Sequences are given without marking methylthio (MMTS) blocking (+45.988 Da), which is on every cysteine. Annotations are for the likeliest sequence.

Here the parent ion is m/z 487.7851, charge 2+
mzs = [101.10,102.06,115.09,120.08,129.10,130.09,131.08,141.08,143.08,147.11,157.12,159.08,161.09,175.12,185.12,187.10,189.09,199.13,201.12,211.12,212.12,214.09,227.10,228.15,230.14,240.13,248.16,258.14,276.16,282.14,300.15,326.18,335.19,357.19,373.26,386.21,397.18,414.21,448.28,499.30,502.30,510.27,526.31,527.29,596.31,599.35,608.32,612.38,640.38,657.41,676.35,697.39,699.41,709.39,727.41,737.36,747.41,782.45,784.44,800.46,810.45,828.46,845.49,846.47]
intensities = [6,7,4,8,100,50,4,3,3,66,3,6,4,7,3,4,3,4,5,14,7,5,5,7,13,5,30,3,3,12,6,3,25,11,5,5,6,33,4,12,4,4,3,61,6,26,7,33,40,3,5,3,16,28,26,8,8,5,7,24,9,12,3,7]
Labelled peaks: 147.11 = y1, 248.16 = y2, 335.19 = y3, 448.28 = y4, 228.15 = b2, 414.21 = b4, 527.29 = b5, 640.38 = b6, 727.41 = b7, 828.46 = b8, 129.10 = y1-H2O, 130.09 = y1-NH3, 211.12 = b2-NH3, 397.18 = b4-NH3, 510.27 = b5-NH3, 709.39 = b7-H2O, 810.45 = b8-H2O, 386.21 = a4, 499.30 = a5, 612.38 = a6, 699.41 = a7, 800.46 = a8, 161.09 = ST-CO internal, 189.09 = ST internal, 282.14 = GEI-H2O internal, 300.15 = GEI internal, 102.06 = E immonium
Peptide candidates: {"ARGEIISTK": "99%"}
Monoisotopic mass: 973.5556 Da; Precursor error: +0.0 ppm; Bonds covered: 6 of 8; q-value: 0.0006; Measured neutral mass: 973.556 Da
Likely interfering peptide: REAPPGEKPEVVR, charge 3, m/z 488.60; its peaks: 175.12 = y1, 357.19 = b3, 373.26 = y3, 502.30 = y4, 599.35 = y5, 608.32 = b6, 737.36 = b7

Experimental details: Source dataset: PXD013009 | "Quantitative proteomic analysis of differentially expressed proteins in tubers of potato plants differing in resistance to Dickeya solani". Species of origin: Solanum tuberosum. The sample: material: tuber tissue. The protease here was trypsin. The spectra were recorded on Q Exactive.